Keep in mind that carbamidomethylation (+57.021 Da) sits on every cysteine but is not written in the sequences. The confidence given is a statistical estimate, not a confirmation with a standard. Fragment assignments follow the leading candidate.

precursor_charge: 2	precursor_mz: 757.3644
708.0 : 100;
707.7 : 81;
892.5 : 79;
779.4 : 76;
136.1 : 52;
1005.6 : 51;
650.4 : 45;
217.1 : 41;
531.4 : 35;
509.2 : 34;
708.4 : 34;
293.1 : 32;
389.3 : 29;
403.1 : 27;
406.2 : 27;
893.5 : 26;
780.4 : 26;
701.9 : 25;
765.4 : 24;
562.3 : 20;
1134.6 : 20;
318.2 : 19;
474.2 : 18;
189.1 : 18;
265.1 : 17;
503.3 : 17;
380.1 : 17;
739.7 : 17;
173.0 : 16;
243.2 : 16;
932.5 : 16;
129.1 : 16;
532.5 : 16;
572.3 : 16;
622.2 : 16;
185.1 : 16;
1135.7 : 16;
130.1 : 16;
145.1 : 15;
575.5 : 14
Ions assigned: 129.1 -> y1-18; 136.1 -> Imm-Y; 189.1 -> a2; 217.1 -> b2; 318.2 -> y3; 380.1 -> b3; 389.3 -> y4; 503.3 -> y5; 509.2 -> b4; 622.2 -> b5; 650.4 -> y6; 779.4 -> y7; 780.4 -> y7 iso1; 892.5 -> y8; 893.5 -> y8 iso1; 1005.6 -> y9; 1134.6 -> y10; 1135.7 -> y10 iso1
Match: TDYELLEFNANGK
Confidence: very strong
Calculated monoisotopic mass: 1512.7096 Da; Intensity explained: 50%; Cleavages seen: 9 of 12; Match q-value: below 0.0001; Source protein: Metallophosphoesterase (Nmar_1212, A9A5V3); Order not fixed by the main ion series: T1-D2, N11-K13

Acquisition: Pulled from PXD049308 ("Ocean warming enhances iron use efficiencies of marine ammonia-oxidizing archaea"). Sample source (organism): Nitrosopumilus maritimus SCM1. The study asks how growth temperature and iron availability interact to shape iron requirements and iron use efficiency in the marine ammonia-oxidizing archaeon Nitrosopumilus maritimus SCM1. Cultures were grown at 23, 27 and 32 °C under low-iron (250 nM) and high-iron (1.25 µM) conditions, and whole-cell proteomes were compared. Conditions of this sample: strain: SCM1; material: whole cells; medium: trace metal clean medium with 1 mM ammonia. Enzyme used for proteolysis: trypsin. The mass spectrometer was Orbitrap Fusion. Expect fragment mass errors of up to 0.5 m/z.